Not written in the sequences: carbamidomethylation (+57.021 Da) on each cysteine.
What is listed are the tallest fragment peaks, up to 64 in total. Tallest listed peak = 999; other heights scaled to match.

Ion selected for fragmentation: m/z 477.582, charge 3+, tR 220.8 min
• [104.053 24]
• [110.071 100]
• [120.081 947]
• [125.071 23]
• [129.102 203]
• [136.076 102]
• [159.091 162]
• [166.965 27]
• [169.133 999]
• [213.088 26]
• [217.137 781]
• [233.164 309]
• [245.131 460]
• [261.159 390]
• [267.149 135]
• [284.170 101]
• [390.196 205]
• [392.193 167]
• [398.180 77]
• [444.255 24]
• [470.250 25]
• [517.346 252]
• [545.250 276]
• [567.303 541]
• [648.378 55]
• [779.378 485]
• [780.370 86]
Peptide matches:
1) LMLFFPDPWHK (prob. 0.99)
Elemental formula: C72H99N15O14S; Calculated mass: 1429.7217 Da; Bonds covered: 5 of 10; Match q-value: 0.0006; Order not fixed by the main ion series: L1-M2, L3-F5, P6-D7, H10-K11
Annotation: 120.081 (immonium F); 217.137 (a2); 567.303 (y4); 779.378 (y6); 245.131 (b2); 261.159 (internal LF); 233.164 (internal LF-CO); 390.196 (y6^2+); 129.102 (y1-H2O); 392.193 (internal FFP); 159.091 (immonium W); 267.149 (y2-NH3); 284.170 (y2); 110.071 (immonium H); 213.088 (internal PD); 470.250 (y3); 104.053 (immonium M)

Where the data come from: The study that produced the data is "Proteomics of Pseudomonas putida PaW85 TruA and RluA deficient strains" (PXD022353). Organism(s): Pseudomonas putida KT2440. Sample details: strain: PaW85 (KT2440 isogenic); material: whole cells; genotype: truA deletion; medium: M9 glucose + casamino acids; time: mid-log phase. The protein sample was treated with trypsin for digestion. Analysis was carried out on LTQ Orbitrap XL.